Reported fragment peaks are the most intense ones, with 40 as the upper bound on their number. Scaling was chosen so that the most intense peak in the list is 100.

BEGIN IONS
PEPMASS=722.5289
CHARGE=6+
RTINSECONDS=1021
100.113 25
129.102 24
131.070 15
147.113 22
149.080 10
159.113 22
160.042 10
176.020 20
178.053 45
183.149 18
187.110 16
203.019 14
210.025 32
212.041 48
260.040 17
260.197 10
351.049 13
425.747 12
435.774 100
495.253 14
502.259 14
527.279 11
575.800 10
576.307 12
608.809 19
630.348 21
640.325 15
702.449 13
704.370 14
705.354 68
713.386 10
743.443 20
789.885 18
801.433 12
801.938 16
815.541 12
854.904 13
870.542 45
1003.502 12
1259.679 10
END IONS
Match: GPRPPNQQQPIEGSDGVEPKETAPLEGDQQQGDERVPPPR
Match confidence: toss-up
Fragment assignments: y7(2+) 425.747; b9(2+) 502.259; y10(2+) 575.800; y10(2+) isotope 576.307; y14(2+) 789.885; b9 1003.502

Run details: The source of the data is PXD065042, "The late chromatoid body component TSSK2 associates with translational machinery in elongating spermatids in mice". This sample is of Mus musculus origin. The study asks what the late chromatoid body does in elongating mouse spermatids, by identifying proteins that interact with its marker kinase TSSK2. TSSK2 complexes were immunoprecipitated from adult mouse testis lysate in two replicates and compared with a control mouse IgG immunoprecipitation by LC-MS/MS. The digest was prepared with trypsin. Recorded with HCD fragmentation (instrument: Q Exactive HF).